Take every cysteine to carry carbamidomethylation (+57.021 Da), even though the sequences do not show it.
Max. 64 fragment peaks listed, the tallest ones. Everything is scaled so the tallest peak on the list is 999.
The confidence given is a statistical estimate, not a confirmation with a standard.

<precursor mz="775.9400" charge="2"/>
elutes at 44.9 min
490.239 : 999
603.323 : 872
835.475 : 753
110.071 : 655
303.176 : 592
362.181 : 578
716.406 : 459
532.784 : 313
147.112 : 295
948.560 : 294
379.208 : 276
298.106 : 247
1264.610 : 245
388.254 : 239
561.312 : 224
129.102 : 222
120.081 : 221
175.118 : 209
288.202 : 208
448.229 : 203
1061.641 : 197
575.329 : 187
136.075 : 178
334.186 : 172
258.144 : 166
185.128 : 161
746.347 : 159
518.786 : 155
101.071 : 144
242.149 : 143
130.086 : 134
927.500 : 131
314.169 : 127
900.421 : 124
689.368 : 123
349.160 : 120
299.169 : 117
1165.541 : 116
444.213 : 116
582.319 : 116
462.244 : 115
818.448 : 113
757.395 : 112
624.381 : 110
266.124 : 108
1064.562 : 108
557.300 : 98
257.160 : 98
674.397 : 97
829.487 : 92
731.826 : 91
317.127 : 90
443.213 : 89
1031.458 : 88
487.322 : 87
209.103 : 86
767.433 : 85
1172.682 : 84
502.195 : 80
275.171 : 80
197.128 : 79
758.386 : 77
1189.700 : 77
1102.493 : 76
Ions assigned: 490.24 [b4]; 603.32 [b5]; 835.48 [y7]; 110.07 [H immonium]; 362.18 [b3]; 716.41 [b6]; 532.78 [b9++]; 147.11 [y1]; 948.56 [y8]; 379.21 [internal LHQ]; 388.25 [y3]; 561.31 [internal PNHVL]; 129.10 [y1-H2O]; 448.23 [internal PNHV]; 1061.64 [y9]; 575.33 [a5]; 334.19 [a3]; 258.14 [y2-NH3]; 101.07 [Q immonium]; 242.15 [internal QL]; 130.09 [y1-NH3]; 927.50 [b8]; 689.37 [internal PNHVLQ]; 349.16 [internal PNH]; 582.32 [b10++]; 462.24 [a4]; 818.45 [y7-NH3]; 624.38 [y5]; 266.12 [internal HQ]; 1064.56 [b9]; 257.16 [y2-H2O]; 487.32 [y4]; 767.43 [precursor-NH3++]; 1172.68 [y10-NH3]; 275.17 [y2]; 197.13 [a2]; 1189.70 [y10]
Best match: [Gln->pyro-Glu]-QLHQLLPNHVLQK (confidence 99%)
Modifications: cyclisation to pyroglutamate on the N-terminus
Monoisotopic mass: 1549.8729 Da
Precursor error: -4.8 ppm
Matched intensity: 69%
Backbone bonds with an ion: 9 of 12
Protein match: Poly(A) polymerase alpha (PAPOLA, P51003)
Protein positions: 492-504
Precursor neutral mass: 1549.865 Da

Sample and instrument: Organism of origin: Homo sapiens. Sample details: strain: HEK293; material: cells; extract: total proteome; method: SILAC labelling; fraction: 09. For digestion, trypsin was used. The fragments were produced by HCD.